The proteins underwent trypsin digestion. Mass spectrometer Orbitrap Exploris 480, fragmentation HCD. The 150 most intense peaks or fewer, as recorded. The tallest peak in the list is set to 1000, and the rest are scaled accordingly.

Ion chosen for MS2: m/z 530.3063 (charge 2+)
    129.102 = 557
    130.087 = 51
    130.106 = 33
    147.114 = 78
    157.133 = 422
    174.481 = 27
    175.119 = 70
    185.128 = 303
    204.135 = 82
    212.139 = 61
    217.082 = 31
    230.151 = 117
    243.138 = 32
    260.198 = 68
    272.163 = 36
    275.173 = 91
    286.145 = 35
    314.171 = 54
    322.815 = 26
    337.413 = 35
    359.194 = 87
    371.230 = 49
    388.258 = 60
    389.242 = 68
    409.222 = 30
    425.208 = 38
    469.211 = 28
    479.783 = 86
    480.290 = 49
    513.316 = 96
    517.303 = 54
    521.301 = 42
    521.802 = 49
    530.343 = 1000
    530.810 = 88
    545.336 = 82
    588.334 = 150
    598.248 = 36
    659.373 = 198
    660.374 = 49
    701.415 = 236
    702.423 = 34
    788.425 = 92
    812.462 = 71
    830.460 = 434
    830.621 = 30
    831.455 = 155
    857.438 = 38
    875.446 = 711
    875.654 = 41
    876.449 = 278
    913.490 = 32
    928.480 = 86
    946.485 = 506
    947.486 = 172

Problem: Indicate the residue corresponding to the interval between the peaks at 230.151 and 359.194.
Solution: The interval measures 129.043 and matches glutamate (E), residue mass 129.043.

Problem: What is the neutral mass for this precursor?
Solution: Evaluating 2 × (m/z − 1.00728) gives 1058.598 Da.

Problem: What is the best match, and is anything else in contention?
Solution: TKELAELAGK (confidence 0.99)

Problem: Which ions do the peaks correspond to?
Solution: 129.10 [y1-18]; 830.46 [y8]; 701.42 [y7]; 588.33 [y6]; 230.15 [b2]; 275.17 [y3]; 359.19 [b3]; 479.78 [y9(2+)]; 204.14 [y2]; 147.11 [y1]; 812.46 [y8-18]; 212.14 [b2-18]; 388.26 [y4]; 517.30 [y5]; 314.17 [int(ELA)]; 130.09 [y1-17]; 521.80 [precursor-17(2+)]; 371.23 [y4-17]; 521.30 [precursor-18(2+)]; 272.16 [b5(2+)]; 702.42 [y7 iso1]; 130.11 [y1-18 iso1]; 913.49 [b9]

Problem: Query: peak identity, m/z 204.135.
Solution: It is y2 at m/z 204.135: the last 2 residues (GK), charge 1+.

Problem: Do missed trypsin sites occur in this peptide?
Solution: The count is 1, after K2.

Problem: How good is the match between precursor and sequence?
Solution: Referenced to the computed m/z of 530.3059, the error is +0.8 ppm.

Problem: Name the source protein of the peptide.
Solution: Riboflavin biosynthesis protein RibBA (ribBA, A0A4P9C723), residues 175 to 184.